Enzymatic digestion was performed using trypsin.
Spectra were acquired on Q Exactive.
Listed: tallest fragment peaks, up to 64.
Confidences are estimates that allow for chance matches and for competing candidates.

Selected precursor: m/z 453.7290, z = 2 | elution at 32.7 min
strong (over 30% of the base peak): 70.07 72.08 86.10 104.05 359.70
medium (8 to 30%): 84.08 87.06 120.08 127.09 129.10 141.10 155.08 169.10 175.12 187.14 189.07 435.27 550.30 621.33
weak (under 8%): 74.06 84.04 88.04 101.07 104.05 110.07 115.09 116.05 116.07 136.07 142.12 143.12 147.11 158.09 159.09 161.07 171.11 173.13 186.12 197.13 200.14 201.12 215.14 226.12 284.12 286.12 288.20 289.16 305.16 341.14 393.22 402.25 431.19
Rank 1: MGPADFIR (very strong)
Mass error: +0.6 ppm | Cleavages seen: 6 of 7 | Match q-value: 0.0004 | Precursor neutral mass: 905.443 Da | Order not shown by the fragments: M1-G2
Interpreted peaks: 175.12 is y1, 288.20 is y2, 435.27 is y3, 550.30 is y4, 621.33 is y5, 359.70 is y6 2+, 189.07 is b2, 286.12 is b3, 158.09 is y1-NH3, 161.07 is a2, 127.09 is internal GP-CO, 141.10 is internal PA-CO, 155.08 is internal GP, 169.10 is internal PA, 226.12 is internal GPA, 284.12 is internal PAD, 341.14 is internal GPAD, 431.19 is internal PADF, 70.07 is immonium P, 86.10 is immonium L/I, 88.04 is immonium D, 104.05 is immonium M, 120.08 is immonium F